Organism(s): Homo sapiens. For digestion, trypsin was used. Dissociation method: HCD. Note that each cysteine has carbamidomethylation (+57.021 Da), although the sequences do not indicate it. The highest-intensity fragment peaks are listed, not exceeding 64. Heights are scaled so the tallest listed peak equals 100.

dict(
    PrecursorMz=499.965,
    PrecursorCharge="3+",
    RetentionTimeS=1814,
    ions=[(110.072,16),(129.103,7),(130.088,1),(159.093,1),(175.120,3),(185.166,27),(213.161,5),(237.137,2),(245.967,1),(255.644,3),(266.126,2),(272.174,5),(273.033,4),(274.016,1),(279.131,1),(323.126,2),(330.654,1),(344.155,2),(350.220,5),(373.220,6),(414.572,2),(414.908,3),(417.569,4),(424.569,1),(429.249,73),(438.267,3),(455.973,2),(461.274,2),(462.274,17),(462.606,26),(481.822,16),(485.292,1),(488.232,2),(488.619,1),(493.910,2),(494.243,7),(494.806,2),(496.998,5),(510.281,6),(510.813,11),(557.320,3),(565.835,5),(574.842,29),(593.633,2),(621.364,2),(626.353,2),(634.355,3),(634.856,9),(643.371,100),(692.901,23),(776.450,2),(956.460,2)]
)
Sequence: IVHQVRAAIHTPR, 99%
Modified residues: none
Monoisotopic mass: 1496.8688 Da
Intensity explained: 82%
Bond coverage: 10 of 12
Protein's organism: Homo sapiens
Measured neutral mass: 1496.873 Da
Assigned peaks: Imm-H = 110.072, y1 = 175.120, a2 = 185.166, b2 = 213.161, internal-VH = 237.137, y4 2+ = 255.644, internal-HQ = 266.126, y2 = 272.174, b3 = 350.220, y3 = 373.220, y11 3+ = 429.249, b8 2+ = 438.267, y8 2+ = 461.274, y12 3+ = 462.274, y12 3+ isotope = 462.606, b9 2+ = 494.806, y4 = 510.281, y9 2+ = 510.813, y10-H2O 2+ = 565.835, y10 2+ = 574.842, y11-H2O 2+ = 634.355, y11-NH3 2+ = 634.856, y11 2+ = 643.371, y12 2+ = 692.901